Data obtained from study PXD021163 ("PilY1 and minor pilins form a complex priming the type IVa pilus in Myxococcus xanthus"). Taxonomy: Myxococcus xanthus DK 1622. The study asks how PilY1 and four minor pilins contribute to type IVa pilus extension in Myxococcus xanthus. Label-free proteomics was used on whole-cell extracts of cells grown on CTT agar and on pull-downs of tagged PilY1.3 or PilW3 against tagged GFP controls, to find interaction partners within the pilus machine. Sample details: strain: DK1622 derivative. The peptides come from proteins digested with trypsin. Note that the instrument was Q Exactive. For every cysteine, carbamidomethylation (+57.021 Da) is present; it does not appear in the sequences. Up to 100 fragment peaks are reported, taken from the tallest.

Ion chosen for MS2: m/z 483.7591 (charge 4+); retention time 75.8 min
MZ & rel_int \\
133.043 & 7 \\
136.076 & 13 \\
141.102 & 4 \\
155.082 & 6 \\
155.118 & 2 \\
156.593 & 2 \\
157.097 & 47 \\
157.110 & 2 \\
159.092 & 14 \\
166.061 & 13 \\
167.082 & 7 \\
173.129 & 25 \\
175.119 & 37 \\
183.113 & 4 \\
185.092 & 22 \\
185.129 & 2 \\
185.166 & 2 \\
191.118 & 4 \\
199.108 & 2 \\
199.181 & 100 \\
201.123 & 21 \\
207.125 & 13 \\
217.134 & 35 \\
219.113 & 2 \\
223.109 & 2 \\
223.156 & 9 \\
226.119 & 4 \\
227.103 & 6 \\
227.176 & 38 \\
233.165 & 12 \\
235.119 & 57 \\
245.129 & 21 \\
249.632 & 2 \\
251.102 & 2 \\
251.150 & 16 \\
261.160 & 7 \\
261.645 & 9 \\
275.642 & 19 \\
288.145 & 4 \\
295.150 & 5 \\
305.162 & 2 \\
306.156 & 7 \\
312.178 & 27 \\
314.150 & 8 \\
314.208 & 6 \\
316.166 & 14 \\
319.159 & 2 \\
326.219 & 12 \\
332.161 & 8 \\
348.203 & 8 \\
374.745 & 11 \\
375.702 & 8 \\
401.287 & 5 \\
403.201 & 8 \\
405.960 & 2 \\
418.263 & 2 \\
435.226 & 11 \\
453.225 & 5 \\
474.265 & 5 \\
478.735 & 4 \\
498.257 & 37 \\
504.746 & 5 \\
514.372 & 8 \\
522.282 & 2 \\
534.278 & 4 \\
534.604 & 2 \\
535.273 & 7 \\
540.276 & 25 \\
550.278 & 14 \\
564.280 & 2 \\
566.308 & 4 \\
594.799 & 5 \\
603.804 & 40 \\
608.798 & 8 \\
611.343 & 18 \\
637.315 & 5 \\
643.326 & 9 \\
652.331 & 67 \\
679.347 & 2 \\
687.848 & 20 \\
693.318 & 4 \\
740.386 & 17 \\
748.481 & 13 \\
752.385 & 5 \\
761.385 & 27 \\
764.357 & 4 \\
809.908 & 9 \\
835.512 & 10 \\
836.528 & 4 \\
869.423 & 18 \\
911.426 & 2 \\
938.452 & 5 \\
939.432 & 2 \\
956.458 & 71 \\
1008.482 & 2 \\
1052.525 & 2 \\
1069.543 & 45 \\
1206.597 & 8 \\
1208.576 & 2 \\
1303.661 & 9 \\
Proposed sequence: ILSPFAPHLSEELWHR
Estimated probability: 99%
Mods: none
Calculated mass: 1931.0054 Da
Bond coverage: 14 of 15
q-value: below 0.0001
From protein: Leucine--tRNA ligase (leuS, Q1D544)
Precursor neutral mass: 1931.007 Da
Residues whose order the peaks leave open: none
Explained peaks:
156.593 y2^2
157.097 internal-SP-CO
157.110 y1-H2O
159.092 immonium W
167.082 internal-SP-H2O
173.129 internal-LS-CO
175.119 y1
183.113 internal-LS-H2O
185.092 internal-SP
191.118 internal-FA-CO
199.181 a2
201.123 internal-LS
207.125 internal-PH-CO
217.134 internal-PF-CO
219.113 internal-FA
223.156 internal-HL-CO
227.176 b2
235.119 internal-PH
245.129 internal-PF
249.632 y3^2
251.150 internal-HL
295.150 y2-NH3
306.156 internal-APH
312.178 y2
314.150 internal-SPF-H2O
314.208 b3
316.166 internal-PFA
332.161 internal-SPF
348.203 internal-PHL
403.201 internal-SPFA
435.226 y10^3
453.225 internal-FAPH
478.735 y7^2
498.257 y3
535.273 y8^2
540.276 y13^3
550.278 internal-PFAPH
564.280 internal-PHLSE
594.799 y9-H2O^2
603.804 y9^2
611.343 y4
643.326 y10-H2O^2
652.331 y10^2
687.848 y11^2
693.318 internal-PHLSEE
740.386 y5
752.385 y12-H2O^2
761.385 y12^2
809.908 y13^2
869.423 y6
938.452 y7-H2O
939.432 y7-NH3
956.458 y7
1052.525 y8-NH3
1069.543 y8
1206.597 y9
1303.661 y10